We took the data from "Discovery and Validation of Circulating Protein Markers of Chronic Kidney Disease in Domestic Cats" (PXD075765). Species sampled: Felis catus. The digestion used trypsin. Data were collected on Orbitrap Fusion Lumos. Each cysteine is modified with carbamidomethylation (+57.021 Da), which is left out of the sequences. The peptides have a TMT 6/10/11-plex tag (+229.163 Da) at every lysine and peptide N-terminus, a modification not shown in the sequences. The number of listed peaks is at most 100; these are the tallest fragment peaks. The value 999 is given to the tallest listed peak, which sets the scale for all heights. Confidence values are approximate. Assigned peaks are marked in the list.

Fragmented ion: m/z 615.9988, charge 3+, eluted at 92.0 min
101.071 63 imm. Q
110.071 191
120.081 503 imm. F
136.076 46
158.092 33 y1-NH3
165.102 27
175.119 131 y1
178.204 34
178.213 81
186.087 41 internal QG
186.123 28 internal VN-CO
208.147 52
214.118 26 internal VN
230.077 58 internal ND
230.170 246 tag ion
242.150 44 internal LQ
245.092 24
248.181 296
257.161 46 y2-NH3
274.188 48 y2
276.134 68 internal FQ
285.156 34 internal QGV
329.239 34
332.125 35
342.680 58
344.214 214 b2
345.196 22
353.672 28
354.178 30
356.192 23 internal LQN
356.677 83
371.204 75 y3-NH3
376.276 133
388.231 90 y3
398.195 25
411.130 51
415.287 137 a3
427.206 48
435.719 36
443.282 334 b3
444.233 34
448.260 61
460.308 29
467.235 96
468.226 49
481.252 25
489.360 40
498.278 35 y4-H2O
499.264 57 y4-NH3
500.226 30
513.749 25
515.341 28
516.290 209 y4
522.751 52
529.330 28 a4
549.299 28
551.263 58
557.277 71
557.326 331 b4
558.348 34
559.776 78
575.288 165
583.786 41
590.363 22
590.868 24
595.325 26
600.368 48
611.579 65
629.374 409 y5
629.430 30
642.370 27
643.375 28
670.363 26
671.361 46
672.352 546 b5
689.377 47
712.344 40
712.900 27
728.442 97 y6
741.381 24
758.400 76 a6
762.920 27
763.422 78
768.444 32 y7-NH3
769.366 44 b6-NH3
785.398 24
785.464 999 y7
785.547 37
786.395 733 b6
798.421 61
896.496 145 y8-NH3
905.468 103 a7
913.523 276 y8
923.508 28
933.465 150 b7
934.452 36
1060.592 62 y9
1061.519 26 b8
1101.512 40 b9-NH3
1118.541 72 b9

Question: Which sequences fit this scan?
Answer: {"GGVNDNFQGVLQNVR": "99%"}

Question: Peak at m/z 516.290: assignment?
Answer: m/z 516.290 = y4; the last 4 residues (QNVR), charge 1+.